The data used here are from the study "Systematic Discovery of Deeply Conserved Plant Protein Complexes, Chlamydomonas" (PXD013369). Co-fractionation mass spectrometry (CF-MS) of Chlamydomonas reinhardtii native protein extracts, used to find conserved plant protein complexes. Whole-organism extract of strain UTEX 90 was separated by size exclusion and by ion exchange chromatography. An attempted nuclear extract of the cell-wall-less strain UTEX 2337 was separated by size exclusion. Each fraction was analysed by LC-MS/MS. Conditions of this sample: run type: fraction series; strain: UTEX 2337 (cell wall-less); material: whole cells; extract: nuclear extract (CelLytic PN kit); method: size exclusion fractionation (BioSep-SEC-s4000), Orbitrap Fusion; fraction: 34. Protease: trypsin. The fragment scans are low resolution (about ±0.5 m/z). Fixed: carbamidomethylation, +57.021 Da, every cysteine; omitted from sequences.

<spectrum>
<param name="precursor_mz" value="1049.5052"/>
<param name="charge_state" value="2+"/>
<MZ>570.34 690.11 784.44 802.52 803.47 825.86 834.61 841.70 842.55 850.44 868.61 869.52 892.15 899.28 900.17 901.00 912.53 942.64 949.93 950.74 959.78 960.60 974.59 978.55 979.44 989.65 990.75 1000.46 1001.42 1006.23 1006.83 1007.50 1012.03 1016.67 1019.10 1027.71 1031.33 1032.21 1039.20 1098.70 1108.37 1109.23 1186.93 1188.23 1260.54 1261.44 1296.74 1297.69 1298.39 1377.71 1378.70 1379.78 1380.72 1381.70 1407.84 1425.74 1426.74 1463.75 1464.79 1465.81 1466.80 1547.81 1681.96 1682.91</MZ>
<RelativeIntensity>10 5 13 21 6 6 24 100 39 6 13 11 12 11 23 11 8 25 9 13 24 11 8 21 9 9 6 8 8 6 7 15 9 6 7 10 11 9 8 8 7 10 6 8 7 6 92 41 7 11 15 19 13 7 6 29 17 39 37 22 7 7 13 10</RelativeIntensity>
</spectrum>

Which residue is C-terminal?
Arginine, i.e. R.

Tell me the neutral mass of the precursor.
2096.996 Da, i.e. (m/z − 1.00728) × 2.

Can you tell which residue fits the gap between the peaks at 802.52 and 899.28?
A residue mass of 97.05, that of proline (P), matches the observed gap of 96.76.

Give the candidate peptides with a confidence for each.
- TITDGGKEPTWNEVFTFR | high

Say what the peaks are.
1296.74 y_10+, 1297.69 y_10+ 13C, 1425.74 y_11+, 942.64 y_16++, 834.61 y_14++, 802.52 b_8+, 1426.74 y_11+ 13C, 784.44 b_8-H2O+, 892.15 y_15++, 899.28 b_9+, 570.34 y_4+, 1000.46 b_10+, 912.53 y_7+, 1098.70 y_8+, 803.47 b_8+ 13C, 1407.84 y_11-H2O+

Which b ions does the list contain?
b8, b9 and b10.

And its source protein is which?
Uncharacterized protein (CHLRE_17g705000v5, A8IPQ9), residues 50 to 67.

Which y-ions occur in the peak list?
y4, y7, y8, y10, y11, y14, y15 and y16.

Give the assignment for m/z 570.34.
It is y_4+ at m/z 570.34: the last 4 residues (FTFR), charge 1+.